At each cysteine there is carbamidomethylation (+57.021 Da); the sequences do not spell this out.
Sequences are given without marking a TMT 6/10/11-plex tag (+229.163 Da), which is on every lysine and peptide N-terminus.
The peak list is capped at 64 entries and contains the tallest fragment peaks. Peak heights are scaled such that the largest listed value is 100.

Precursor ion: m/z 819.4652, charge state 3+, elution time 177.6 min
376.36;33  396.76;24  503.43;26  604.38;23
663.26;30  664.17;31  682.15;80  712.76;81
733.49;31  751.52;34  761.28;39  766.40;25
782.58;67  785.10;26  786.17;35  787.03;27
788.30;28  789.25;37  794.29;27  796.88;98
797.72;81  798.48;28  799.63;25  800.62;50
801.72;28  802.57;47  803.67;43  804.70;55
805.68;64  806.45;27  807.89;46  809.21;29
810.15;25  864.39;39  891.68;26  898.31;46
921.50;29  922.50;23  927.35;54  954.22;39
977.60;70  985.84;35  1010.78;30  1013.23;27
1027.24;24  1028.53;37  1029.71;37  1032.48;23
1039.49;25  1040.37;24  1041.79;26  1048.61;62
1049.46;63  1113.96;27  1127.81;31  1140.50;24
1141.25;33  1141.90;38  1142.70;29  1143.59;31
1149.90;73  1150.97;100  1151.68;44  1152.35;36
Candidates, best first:
1) MAATFIGNSTAIQELFKR (secure)
Modified residues: only the fixed ones
Formula: C105[13C]8H184N26[15N]2O30S
Precursor mass error: +3.0 ppm
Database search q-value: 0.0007
Protein: Tubulin beta-4A chain (Tubb4a, Q9D6F9)
Position in protein: 363-380
Precursor neutral mass: 2455.374 Da
Order taken from the database: G7-I12, Q13-E14, L15-K17
Fragment matches:
- 396.76: y4(2+)
- 1049.46: y6
- 796.88: y12(2+)
- 927.35: y14(2+)
- 977.60: y15(2+)
- 1013.23: y16(2+)
- 1048.61: y17(2+)
- 503.43: b3
- 604.38: b4
- 751.52: b5
- 864.39: b6
- 1141.90: b17(2+)
- 921.50: y5 or b7

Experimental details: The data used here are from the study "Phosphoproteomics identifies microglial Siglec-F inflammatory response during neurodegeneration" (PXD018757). Species sampled: Mus musculus. The sample: method: TMT labelled, phosphopeptide enrichment, LC-MS/MS. Enzyme: trypsin. Peptides were fragmented with CID. MS2 resolution: low (0.5 m/z tolerance).